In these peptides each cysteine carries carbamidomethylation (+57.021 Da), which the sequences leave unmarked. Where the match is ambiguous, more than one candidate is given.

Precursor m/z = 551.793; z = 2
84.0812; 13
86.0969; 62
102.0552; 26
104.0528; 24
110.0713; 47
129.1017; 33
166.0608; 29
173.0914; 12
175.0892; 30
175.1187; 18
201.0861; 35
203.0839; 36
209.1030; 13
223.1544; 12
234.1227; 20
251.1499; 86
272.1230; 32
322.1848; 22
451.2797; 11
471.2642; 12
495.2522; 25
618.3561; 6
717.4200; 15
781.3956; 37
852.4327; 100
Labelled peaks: 175.1187 (y1), 471.2642 (y4), 781.3956 (y6), 852.4327 (y7), 495.2522 (y8^2), 251.1499 (b2), 322.1848 (b3), 223.1544 (a2), 209.1030 (internal HA), 86.0969 (Imm-L/I), 110.0713 (Imm-H)
Suggested sequence: LHAFYPQAR
P(correct): 0.99
Modified residues: none | Molecular formula: C52H75N15O12 | Calculated monoisotopic mass: 1101.5720 Da | Explained intensity: 57% | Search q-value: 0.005 | Organism: Pseudomonas putida | Measured neutral mass: 1101.571 Da

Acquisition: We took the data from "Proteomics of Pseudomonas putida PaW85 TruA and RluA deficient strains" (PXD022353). Organism(s): Pseudomonas putida KT2440. Conditions of this sample: strain: PaW85 (KT2440 isogenic); material: whole cells; genotype: rluA deletion; medium: M9 glucose + casamino acids; time: mid-log phase. Proteolysis: trypsin. MS/MS acquired on LTQ Orbitrap XL.